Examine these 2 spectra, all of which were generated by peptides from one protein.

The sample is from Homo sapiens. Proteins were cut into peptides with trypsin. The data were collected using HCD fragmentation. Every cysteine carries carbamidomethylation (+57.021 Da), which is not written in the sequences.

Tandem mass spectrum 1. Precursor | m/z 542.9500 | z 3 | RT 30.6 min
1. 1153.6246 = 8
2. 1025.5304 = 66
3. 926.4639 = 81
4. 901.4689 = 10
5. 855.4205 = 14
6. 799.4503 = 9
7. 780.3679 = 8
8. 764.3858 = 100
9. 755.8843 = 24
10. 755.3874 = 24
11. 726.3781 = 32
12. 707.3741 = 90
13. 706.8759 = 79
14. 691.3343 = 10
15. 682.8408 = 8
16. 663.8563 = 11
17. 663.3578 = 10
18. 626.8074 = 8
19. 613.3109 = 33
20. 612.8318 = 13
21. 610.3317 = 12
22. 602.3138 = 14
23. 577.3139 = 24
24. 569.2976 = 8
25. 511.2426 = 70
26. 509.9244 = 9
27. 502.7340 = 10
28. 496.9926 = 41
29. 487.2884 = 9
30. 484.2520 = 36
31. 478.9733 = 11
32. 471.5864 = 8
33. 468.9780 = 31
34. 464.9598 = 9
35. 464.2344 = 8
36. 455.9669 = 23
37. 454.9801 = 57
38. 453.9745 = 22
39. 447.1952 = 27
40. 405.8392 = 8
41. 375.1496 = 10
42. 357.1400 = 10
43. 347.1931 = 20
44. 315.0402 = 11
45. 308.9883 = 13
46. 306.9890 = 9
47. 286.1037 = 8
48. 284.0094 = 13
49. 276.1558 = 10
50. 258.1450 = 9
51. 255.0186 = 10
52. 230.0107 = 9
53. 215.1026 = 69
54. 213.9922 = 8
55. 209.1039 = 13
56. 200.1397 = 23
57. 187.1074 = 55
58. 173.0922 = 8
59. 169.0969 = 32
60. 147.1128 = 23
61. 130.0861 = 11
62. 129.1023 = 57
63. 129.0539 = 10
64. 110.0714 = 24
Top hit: VDSTAKVAEIEHAEK, probability 99%
Marked peaks: [(147.1128, "y1+"), (276.1558, "y2+"), (347.1931, "y3+"), (484.2520, "y4+"), (726.3781, "y6+"), (855.4205, "y7+"), (926.4639, "y8+"), (1025.5304, "y9+"), (1153.6246, "y10+"), (577.3139, "y10++"), (612.8318, "y11++"), (663.3578, "y12++"), (706.8759, "y13++"), (471.5864, "y13+++"), (764.3858, "y14++"), (509.9244, "y14+++"), (215.1026, "b2+"), (602.3138, "b6+"), (901.4689, "b9+"), (129.1023, "y1-H2O+"), (130.0861, "y1-NH3+"), (258.1450, "y2-H2O+"), (755.3874, "b8-NH3+"), (187.1074, "a2+"), (173.0922, "TA internal"), (200.1397, "AK internal"), (209.1039, "HA internal"), (375.1496, "DSTA internal"), (110.0714, "H immonium"), (663.8563, "y12++ isotope"), (707.3741, "y13++ isotope")]

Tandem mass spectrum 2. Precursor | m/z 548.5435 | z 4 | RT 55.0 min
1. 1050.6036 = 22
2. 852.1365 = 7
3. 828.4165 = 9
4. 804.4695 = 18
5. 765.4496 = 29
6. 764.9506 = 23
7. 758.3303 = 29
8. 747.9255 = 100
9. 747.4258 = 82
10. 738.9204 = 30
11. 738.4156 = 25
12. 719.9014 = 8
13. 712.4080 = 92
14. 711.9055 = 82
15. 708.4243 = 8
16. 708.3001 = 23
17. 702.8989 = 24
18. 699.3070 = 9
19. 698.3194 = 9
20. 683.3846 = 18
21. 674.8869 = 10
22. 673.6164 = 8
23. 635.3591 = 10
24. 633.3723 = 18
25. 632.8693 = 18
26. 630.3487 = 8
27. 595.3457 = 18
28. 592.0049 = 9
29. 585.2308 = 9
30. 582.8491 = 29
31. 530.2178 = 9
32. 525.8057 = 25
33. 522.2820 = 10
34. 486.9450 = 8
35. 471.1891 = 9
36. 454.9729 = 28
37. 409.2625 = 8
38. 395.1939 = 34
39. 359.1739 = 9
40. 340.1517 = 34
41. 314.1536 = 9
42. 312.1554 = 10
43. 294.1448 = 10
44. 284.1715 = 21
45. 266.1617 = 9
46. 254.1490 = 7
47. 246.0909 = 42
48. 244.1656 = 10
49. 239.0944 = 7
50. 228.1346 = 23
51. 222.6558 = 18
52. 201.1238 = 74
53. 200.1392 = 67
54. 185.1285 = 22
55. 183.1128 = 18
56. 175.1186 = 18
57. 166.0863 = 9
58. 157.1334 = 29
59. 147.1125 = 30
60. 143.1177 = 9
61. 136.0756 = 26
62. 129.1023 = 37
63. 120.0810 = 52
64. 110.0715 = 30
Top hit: [Gln->pyro-Glu]-QDLMNIAGTTLSSKLLTHHK, probability 99%
Marked peaks: [(147.1125, "y1+"), (284.1715, "y2+"), (522.2820, "y4+"), (635.3591, "y5+"), (1050.6036, "y9+"), (525.8057, "y9++"), (632.8693, "y11++"), (683.3846, "y12++"), (711.9055, "y13++"), (747.4258, "y14++"), (340.1517, "b3+"), (471.1891, "b4+"), (585.2308, "b5+"), (698.3194, "b6+"), (129.1023, "y1-H2O+"), (266.1617, "y2-H2O+"), (674.8869, "y12-NH3++"), (702.8989, "y13-H2O++"), (738.4156, "y14-H2O++"), (738.9204, "y14-NH3++"), (312.1554, "a3+"), (359.1739, "LMN internal"), (110.0715, "H immonium"), (633.3723, "y11++ isotope"), (712.4080, "y13++ isotope"), (747.9255, "y14++ isotope")]

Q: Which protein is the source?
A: T-complex protein 1 subunit beta (CCT2, P78371).

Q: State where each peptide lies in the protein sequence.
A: QDLMNIAGTTLSSKLLTHHK (157-176), VDSTAKVAEIEHAEK (258-272).

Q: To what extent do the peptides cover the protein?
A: 7%, that is 35 of 535 residues.